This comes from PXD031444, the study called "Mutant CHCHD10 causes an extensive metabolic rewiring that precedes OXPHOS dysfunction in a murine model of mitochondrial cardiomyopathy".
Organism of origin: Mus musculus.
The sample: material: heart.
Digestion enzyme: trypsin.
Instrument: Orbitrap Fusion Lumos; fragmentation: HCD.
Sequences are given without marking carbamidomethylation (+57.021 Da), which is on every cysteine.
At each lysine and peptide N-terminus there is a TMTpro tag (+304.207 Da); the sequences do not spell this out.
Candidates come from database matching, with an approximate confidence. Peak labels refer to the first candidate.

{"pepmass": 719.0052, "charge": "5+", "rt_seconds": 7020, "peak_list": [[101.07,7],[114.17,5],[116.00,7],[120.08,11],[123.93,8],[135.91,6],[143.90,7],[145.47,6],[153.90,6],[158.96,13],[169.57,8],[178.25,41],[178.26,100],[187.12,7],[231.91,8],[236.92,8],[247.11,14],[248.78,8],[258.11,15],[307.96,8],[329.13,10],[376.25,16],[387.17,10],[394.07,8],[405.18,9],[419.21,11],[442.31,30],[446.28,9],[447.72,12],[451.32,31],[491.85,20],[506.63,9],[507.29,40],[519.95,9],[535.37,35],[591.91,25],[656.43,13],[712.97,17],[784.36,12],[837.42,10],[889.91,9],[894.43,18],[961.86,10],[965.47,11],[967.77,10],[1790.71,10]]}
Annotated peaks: {"imm(Q)": 101.07, "imm(F)": 120.08, "b1+": 376.25, "internal FQE-H2O": 387.17, "internal FQE": 405.18, "y2++": 442.31, "y1+": 451.32, "y3++": 491.85, "b2+": 507.29, "y4++": 535.37, "y5++": 591.91, "y6++": 656.43, "y7++": 712.97, "b5+": 837.42, "b6+": 894.43, "b7+": 965.47}
Plausible peptides:
1) AMSQDGASQFQEVILQELELSVKK [high, 99%]
PTMs: only the fixed ones
Elemental formula: C140[13C]21H267N33[15N]6O49S
Calculated monoisotopic mass: 3589.9847 Da
Mass error: +1.4 ppm
Intensity explained: 43%
Bonds covered: 12 of 23
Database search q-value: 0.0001
Organism: Mus musculus
Neutral mass: 3589.990 Da